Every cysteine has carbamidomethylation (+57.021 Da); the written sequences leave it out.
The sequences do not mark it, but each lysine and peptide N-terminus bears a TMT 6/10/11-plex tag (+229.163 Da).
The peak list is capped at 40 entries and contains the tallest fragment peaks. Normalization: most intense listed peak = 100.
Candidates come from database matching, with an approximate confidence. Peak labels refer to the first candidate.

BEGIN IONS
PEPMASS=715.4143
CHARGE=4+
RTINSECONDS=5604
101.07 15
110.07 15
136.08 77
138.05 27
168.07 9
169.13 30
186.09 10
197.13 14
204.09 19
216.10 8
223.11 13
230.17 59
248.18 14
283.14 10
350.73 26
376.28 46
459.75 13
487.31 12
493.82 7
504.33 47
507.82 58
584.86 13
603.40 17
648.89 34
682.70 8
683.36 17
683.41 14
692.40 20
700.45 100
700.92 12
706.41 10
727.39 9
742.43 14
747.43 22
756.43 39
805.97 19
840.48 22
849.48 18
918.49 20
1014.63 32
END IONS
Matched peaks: {"700.45": "y4", "136.08": "immonium Y", "230.17": "whole tag", "507.82": "b5^2+", "504.33": "y2", "376.28": "y1", "756.43": "b10^2+", "648.89": "b8^2+", "1014.63": "b5", "169.13": "int(PV-28)", "350.73": "y4^2+", "840.48": "b12-18^2+", "747.43": "b10-18^2+", "692.40": "b9^2+", "805.97": "b11^2+", "849.48": "b12^2+", "603.40": "y3", "101.07": "immonium Q", "197.13": "int(PV)", "584.86": "b7^2+", "487.31": "y2-17", "283.14": "int(QPG)", "186.09": "int(GQ)", "216.10": "int(QS)"}
First choice: VKEAQPGQSQVSYQGLPVQK 99%
Molecular formula: C119[13C]12H215N30[15N]3O37
Calculated monoisotopic mass: 2857.6270 Da
Error: +0.4 ppm
Share of listed intensity explained: 77%
Backbone bonds with an ion: 11 of 19
From protein: Latent-transforming growth factor beta-binding protein 1 (Ltbp1, Q8CG19)
Position in protein: 503-522
Observed mass: 2857.628 Da
Order taken from the database: V1-Q5, P6-G7, Y13-L16

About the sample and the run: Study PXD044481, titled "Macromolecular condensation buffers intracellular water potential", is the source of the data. Sample species: Mus musculus. Sample details: material: primary lung fibroblasts; tmt channels: control, hypoosmotic, hyperosmotic, low temperature, high temperature (duplicates) mixed in one run. The proteins underwent trypsin digestion. The instrument in this experiment was Q Exactive; ions were fragmented by HCD.